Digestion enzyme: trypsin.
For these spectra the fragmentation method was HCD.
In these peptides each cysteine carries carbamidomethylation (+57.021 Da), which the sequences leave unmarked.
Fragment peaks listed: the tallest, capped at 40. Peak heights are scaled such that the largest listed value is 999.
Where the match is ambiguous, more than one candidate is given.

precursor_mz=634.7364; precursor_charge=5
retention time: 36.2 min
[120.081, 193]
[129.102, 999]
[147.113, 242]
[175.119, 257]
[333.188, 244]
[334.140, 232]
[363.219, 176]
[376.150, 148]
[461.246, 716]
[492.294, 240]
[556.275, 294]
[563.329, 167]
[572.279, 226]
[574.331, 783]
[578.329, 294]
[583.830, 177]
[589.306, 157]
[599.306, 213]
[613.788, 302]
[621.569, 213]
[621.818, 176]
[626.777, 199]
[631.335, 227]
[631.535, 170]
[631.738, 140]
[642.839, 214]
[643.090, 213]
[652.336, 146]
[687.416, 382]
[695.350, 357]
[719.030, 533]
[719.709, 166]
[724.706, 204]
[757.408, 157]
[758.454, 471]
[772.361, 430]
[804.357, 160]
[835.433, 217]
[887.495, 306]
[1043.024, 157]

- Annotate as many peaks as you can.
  {"175.119": "y1+ +R", "333.188": "y3+ +AS", "461.246": "y4+ +Q", "574.331": "y5+ +L", "687.416": "y6+ +L", "758.454": "y7+ +A", "887.495": "y8+ +E", "719.709": "y19+++", "757.408": "y20+++ +L", "589.306": "y26^5", "572.279": "b5+", "772.361": "b7+ +AE", "652.336": "b17+++", "695.350": "b18+++ +E", "719.030": "b19+++ +A", "631.335": "p-NH3^5", "631.535": "p-NH3^5 isotope", "631.738": "p-NH3^5 2nd isotope"}

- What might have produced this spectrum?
  RAQSEAEKLAKERQEAEEAKEALLQASR
ID confidence: 0.99